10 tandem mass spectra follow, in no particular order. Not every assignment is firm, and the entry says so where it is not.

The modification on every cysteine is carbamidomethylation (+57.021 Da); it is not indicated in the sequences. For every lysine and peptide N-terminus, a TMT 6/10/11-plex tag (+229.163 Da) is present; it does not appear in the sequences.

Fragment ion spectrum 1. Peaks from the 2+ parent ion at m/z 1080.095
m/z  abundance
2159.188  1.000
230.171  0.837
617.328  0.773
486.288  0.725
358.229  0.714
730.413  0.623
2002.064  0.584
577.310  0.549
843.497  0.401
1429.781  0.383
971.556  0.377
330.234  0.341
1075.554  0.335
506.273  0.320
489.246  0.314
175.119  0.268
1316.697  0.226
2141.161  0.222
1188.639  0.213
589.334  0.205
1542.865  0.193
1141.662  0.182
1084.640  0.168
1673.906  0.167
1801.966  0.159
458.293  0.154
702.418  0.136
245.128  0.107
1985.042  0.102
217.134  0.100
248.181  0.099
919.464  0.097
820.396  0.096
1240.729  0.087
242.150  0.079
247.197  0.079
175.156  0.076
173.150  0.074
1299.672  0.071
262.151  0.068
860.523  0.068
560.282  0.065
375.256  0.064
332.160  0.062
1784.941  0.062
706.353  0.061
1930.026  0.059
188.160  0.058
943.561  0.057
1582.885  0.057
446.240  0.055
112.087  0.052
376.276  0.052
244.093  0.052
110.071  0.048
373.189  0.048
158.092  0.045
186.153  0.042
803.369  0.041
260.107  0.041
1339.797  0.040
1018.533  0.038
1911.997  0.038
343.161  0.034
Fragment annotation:
  175.12 y1 +R
  262.15 y2 +S
  506.27 y4 +PF
  577.31 y5 +A
  706.35 y6 +E
  820.40 y7 +N
  919.46 y8 +V
  1018.53 y9 +V
  1075.55 y10 +G
  1188.64 y11 +I
  1316.70 y12 +Q
  1429.78 y13 +L
  1542.87 y14 +I
  1673.91 y15 +M
  1801.97 y16 +Q
  358.23 b1 +Q
  486.29 b2 +Q
  617.33 b3 +M
  730.41 b4 +I
  843.50 b5 +L
  971.56 b6 +Q
  1084.64 b7 +I
  1141.66 b8 +G
  1240.73 b9 +V
  1339.80 b10 +V
  1582.89 b12 +NE
  158.09 y1-NH3
  245.13 y2-NH3
  489.25 y4-NH3
  560.28 y5-NH3
  803.37 y7-NH3
  1299.67 y12-NH3
  1784.94 y16-NH3
  330.23 a1
  458.29 a2
  589.33 a3
  702.42 a4
  943.56 a6
  2159.19 p
  242.15 LQ internal
  244.09 NE internal
  260.11 QM internal
  332.16 PFS internal
  343.16 VNE internal
  373.19 QMI internal
  112.09 imm. R-NH3
  230.17 whole tag
Assignment: QQMILQIGVVNEAPFSR
Reliability: 0.99
Calculated monoisotopic mass: 2158.1771 Da; Intensity explained: 86%; From protein: Desmocollin-2 (DSC2, Q02487); Precursor neutral mass: 2158.175 Da

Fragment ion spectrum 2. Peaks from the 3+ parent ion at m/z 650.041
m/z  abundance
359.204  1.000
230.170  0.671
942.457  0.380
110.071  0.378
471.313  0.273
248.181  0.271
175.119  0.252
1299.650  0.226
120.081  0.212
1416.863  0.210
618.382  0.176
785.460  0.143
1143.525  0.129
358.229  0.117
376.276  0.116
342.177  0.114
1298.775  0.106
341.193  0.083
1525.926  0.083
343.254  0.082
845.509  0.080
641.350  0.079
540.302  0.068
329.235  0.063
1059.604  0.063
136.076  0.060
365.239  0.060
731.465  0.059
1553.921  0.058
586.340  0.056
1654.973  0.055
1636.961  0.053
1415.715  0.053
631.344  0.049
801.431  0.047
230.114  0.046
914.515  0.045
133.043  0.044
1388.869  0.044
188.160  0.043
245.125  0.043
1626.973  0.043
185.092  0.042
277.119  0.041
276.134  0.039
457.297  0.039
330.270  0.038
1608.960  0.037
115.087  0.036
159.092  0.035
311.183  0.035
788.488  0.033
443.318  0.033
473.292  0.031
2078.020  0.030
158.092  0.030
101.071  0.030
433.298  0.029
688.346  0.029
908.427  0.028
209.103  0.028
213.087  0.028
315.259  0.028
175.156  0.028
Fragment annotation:
  376.28 y1 +K
  433.30 y2 +G
  358.23 b1 +Q
  688.35 b4 +DQS
  801.43 b5 +I
  914.52 b6 +I
  101.07 imm. Q
  230.17 whole tag
Assignment: QDQSIILLGSSGSGK
Reliability: 0.90
Calculated monoisotopic mass: 1947.1043 Da; Intensity explained: 16%; From protein: Unconventional myosin-XVIIIa (MYO18A, Q92614); Precursor neutral mass: 1947.101 Da

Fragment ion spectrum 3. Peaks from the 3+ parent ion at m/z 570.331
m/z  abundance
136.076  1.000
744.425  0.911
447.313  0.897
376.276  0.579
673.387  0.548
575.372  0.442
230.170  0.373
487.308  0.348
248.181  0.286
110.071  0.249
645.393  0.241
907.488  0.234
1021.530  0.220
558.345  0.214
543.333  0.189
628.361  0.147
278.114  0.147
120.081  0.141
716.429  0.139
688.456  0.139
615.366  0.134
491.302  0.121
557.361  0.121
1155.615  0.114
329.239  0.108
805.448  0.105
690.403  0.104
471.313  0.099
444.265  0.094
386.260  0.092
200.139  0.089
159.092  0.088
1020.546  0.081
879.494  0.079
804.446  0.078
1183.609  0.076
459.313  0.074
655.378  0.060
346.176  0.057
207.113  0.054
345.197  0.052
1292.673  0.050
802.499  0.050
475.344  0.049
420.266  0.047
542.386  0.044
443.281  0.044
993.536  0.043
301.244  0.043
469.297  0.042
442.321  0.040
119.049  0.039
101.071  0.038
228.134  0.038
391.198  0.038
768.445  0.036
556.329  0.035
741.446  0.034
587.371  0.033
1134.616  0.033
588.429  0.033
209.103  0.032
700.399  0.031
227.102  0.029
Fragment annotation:
  376.28 y1 +K
  447.31 y2 +A
  575.37 y3 +Q
  688.46 y4 +L
  802.50 y5 +N
  329.24 b1 +V
  386.26 b2 +G
  487.31 b3 +T
  673.39 b4 +W
  744.43 b5 +A
  907.49 b6 +Y
  1021.53 b7 +N
  1134.62 b8 +L
  557.36 y3-H2O
  558.35 y3-NH3
  469.30 b3-H2O
  655.38 b4-H2O
  301.24 a1
  459.31 a3
  645.39 a4
  716.43 a5
  879.49 a6
  993.54 a7
  200.14 NL-CO internal
  228.13 NL internal
  278.11 YN internal
  391.20 YNL internal
  101.07 imm. Q
  136.08 imm. Y
  159.09 imm. W
  230.17 whole tag
Assignment: VGTWAYNLQAK
Reliability: 0.99
Calculated monoisotopic mass: 1707.9714 Da; Intensity explained: 73%; From protein: Calcium-activated chloride channel regulator 4 (CLCA4, Q14CN2); Precursor neutral mass: 1707.971 Da

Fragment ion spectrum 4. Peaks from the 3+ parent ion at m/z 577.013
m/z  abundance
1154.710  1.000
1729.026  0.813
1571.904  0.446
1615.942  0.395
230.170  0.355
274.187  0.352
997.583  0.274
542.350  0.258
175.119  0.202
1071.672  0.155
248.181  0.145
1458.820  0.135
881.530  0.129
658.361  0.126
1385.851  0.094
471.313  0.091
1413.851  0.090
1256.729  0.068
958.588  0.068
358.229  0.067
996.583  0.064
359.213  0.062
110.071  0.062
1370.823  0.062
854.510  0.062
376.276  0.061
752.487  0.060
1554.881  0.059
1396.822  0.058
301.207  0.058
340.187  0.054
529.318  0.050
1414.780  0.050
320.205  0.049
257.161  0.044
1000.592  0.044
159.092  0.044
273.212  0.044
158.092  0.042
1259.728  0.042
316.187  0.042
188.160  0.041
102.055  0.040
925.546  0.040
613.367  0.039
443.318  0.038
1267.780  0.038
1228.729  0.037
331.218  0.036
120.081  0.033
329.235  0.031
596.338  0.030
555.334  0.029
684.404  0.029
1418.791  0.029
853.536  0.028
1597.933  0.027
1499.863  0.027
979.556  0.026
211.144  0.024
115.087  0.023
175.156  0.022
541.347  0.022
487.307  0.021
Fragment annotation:
  316.19 y3 +PSL
  958.59 y6 +RKE
  1071.67 y7 +L
  1370.82 y10 +LGE
  359.21 b1 +E
  529.32 b3 +LG
  658.36 b4 +E
  1413.85 b8
  1597.93 b10 +PS
  1267.78 b7-NH3
  1396.82 b8-NH3
  331.22 a1
  1385.85 a8
  1729.03 p
  102.06 imm. E
  230.17 whole tag
Assignment: ELGELRKEPSL
Reliability: 0.90
Calculated monoisotopic mass: 1728.0187 Da; Intensity explained: 30%; From protein: Tumor-associated calcium signal transducer 2 (TACSTD2, P09758); Precursor neutral mass: 1728.017 Da

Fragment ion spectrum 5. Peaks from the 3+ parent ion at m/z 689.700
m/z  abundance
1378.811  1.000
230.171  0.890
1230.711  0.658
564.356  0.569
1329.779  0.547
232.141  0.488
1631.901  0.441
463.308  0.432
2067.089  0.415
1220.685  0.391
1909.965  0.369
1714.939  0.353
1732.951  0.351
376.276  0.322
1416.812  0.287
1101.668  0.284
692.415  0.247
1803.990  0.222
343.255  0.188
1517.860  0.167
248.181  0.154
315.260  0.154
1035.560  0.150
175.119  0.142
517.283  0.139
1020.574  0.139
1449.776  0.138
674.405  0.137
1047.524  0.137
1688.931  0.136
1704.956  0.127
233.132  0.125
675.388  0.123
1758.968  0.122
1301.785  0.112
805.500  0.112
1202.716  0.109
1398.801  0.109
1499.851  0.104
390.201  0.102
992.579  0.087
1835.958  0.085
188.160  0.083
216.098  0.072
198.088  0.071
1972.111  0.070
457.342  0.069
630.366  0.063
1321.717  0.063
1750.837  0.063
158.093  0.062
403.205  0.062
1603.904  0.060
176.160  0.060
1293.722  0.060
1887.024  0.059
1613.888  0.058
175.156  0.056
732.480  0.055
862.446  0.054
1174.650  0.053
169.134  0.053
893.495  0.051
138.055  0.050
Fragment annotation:
  175.12 y1 +R
  232.14 y2 +G
  1047.52 y10
  390.20 b1 +C
  1020.57 b4 +ICK
  1174.65 b6 +PG
  1321.72 b7 +F
  1449.78 b8 +Q
  1835.96 b12
  158.09 y1-NH3
  992.58 a4
  1293.72 a7
  2067.09 p
  230.17 whole tag
Assignment: CICKPGFQLASDGR
Reliability: 0.90
Calculated monoisotopic mass: 2066.0807 Da; Intensity explained: 22%; From protein: Fibrillin-1 (FBN1, P35555); Precursor neutral mass: 2066.078 Da

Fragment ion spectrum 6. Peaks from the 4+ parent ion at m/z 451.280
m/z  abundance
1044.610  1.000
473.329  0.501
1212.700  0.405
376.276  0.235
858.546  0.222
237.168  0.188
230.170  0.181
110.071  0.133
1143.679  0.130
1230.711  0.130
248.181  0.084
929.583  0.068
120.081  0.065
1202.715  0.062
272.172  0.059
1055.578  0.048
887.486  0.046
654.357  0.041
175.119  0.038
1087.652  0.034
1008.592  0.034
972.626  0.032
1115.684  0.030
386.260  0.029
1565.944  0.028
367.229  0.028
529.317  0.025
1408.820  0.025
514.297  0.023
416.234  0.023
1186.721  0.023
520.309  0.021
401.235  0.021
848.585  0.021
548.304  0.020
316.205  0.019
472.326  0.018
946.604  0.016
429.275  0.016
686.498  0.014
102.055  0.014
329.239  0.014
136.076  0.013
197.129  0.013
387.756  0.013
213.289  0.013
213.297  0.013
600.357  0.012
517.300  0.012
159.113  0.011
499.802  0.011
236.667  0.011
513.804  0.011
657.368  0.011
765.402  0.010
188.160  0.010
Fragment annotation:
  376.28 y1 +K
  473.33 y2 +P
  237.17 y2++
  329.24 b1 +V
  686.50 b2 +K
  858.55 b4 +GD
  929.58 b5 +A
  1044.61 b6 +D
  1143.68 b7 +V
  1230.71 b8 +S
  513.80 b6-H2O++
  514.30 b6-NH3++
  1212.70 b8-H2O
  1408.82 b10-H2O
  1115.68 a7
  1202.72 a8
  197.13 VP internal
  230.17 whole tag
Assignment: VKGDADVSVPK
Reliability: 0.99
Calculated monoisotopic mass: 1801.0918 Da; Intensity explained: 75%; From protein: Neuroblast differentiation-associated protein AHNAK (AHNAK, Q09666); Precursor neutral mass: 1801.091 Da

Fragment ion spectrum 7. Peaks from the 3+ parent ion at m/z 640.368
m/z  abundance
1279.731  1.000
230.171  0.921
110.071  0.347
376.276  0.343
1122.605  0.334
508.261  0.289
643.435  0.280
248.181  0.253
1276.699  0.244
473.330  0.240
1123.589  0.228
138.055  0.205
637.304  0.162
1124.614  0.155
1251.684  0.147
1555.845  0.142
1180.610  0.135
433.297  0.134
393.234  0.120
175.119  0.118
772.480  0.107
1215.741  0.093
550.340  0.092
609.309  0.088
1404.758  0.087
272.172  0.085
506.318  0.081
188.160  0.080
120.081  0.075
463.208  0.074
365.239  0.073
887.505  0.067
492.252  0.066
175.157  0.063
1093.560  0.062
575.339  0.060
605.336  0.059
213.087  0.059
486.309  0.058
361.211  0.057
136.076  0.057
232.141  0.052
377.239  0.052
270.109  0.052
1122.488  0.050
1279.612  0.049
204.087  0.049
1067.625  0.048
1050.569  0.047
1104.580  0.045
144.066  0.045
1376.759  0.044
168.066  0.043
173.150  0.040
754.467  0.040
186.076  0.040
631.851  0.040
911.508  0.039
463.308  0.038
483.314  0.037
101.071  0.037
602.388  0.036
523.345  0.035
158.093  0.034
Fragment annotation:
  376.28 y1 +K
  1376.76 y9
  101.07 imm. Q
  230.17 whole tag
Assignment: AELTTLLEQWEK
Reliability: 0.60
Other candidates: FARRNLNEPESK (confidence 0.05)
Another sequence also explains some of the peaks.
Precursor neutral mass: 1918.082 Da

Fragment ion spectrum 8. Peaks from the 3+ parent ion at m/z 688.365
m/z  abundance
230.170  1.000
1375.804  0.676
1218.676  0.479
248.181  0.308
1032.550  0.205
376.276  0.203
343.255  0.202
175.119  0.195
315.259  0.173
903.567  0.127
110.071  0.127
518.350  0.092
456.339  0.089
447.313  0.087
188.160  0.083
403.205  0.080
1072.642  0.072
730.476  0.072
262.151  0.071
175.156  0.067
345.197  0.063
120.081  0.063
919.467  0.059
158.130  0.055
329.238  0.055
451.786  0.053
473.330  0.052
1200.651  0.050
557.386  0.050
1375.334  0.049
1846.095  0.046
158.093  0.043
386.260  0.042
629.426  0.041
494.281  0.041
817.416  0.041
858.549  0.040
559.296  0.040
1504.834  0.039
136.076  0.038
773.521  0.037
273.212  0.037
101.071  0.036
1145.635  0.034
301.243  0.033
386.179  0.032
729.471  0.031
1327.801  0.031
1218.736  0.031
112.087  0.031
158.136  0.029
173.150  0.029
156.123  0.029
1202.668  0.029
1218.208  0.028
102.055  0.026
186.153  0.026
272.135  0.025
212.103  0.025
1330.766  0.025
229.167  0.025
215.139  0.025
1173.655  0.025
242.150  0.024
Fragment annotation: no ion series assigned
Assignment: unknown
Precursor neutral mass: 2062.073 Da

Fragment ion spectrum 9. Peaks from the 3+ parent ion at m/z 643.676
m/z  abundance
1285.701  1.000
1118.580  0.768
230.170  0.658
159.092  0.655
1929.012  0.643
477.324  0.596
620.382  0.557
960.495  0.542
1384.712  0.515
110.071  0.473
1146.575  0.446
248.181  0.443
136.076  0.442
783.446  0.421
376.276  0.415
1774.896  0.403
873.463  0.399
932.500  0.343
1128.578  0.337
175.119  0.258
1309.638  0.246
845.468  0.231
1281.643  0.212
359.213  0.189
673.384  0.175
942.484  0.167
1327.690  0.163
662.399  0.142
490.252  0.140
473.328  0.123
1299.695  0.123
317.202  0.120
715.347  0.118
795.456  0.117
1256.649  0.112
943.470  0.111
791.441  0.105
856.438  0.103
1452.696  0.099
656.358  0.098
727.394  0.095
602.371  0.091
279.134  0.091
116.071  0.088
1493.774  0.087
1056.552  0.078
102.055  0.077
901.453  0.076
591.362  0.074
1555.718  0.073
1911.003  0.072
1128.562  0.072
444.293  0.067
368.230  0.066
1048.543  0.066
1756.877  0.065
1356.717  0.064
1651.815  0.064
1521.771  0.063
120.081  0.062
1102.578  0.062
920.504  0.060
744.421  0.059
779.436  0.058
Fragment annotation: no ion series assigned
Assignment: unassigned
Precursor neutral mass: 1928.006 Da

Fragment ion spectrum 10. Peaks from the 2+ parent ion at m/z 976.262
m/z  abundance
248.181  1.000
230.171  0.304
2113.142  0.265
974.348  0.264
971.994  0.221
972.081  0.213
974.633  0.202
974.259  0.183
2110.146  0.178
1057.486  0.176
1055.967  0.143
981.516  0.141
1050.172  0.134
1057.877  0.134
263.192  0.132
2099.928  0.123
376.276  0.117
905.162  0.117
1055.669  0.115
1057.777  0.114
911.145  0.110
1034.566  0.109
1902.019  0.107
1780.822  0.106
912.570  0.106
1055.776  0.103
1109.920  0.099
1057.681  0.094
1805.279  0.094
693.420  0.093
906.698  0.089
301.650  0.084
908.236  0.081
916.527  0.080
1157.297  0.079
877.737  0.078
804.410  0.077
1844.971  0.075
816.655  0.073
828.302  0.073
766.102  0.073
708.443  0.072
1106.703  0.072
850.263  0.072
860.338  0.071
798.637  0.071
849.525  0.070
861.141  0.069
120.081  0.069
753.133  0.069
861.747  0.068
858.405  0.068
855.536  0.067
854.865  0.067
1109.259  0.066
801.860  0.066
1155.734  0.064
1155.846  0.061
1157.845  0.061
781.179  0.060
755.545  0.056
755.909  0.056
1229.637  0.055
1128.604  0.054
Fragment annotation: no ion series assigned
Assignment: not identified
Precursor neutral mass: 1950.509 Da

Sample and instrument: The sample comes from Homo sapiens. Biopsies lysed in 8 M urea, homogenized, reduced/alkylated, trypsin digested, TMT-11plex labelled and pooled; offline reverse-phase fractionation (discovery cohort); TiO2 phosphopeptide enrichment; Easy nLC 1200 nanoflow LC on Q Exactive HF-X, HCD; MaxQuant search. The digest was prepared with trypsin. Spectra from Q Exactive HF-X. Note that fragments of known charge are reported as if singly charged.